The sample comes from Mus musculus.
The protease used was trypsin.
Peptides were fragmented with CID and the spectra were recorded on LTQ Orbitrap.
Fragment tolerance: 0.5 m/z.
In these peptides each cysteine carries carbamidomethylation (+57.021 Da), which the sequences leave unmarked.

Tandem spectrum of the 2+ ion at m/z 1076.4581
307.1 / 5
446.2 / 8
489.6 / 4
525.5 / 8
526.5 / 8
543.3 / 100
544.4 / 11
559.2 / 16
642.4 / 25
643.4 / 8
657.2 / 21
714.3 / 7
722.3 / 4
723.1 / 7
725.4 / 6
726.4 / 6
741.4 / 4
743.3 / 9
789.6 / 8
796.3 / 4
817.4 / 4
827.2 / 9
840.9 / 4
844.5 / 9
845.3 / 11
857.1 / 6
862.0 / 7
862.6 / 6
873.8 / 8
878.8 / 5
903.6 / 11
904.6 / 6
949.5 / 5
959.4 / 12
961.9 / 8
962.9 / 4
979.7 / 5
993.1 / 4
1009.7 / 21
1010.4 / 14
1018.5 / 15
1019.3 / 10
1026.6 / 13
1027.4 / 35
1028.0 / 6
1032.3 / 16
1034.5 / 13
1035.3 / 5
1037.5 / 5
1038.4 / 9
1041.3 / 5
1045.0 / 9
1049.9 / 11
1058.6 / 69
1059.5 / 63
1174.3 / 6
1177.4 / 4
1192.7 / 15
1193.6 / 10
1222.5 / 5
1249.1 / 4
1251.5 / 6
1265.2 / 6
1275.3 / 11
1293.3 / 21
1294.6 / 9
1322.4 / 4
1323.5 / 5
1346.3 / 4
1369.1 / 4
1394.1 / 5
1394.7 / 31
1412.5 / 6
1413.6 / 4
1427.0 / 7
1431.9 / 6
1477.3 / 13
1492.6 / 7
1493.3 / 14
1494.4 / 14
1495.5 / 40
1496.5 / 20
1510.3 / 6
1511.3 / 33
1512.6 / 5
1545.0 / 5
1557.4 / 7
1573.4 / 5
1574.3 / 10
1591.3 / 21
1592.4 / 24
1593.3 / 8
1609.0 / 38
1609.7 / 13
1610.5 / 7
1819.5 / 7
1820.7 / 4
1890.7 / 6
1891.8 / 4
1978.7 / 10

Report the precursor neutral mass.
2150.902 Da, where the mass equals 2 times (m/z − 1.00728).

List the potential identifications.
{"S(+79.97)FDNLTTTCENM(+15.99)VPLASR": "98%"}

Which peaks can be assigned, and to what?
y5 543.3
y5 iso1 544.4
b5-H3PO4 559.2
y6 642.4
y6 iso1 643.4
b5 657.2
b6-NH3 741.4
y7 789.6
y15^2+ 862.0
y8 903.6
y8 iso1 904.6
y17^2+ 993.1
prec-H3PO4^2+ 1027.4
y9 1032.3
y10 1192.7
y10 iso1 1193.6
y11 1293.3
y12 1394.7
b12-H3PO4 1412.5
b12-H3PO4 iso1 1413.6
b12-H2O 1492.6
y13 1495.5
y13 iso1 1496.5
b13-NH3 1592.4
b13-NH3 iso1 1593.3
y14 1609.0
b13 1609.7
b16 1890.7
b16 iso1 1891.8

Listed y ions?
y5, y6, y7, y8, y9, y10, y11, y12, y13, y14, y15 and y17.

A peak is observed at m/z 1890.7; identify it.
It is b16 at m/z 1890.7: the first 16 residues (SFDNLTTTCENMVPLA), charge 1+.

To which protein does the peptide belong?
Phosphatidylinositol-3,5-bisphosphate 3-phosphatase MTMR3 (Mtmr3, Q8K296), residues 613 to 630.

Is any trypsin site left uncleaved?
Count: 0.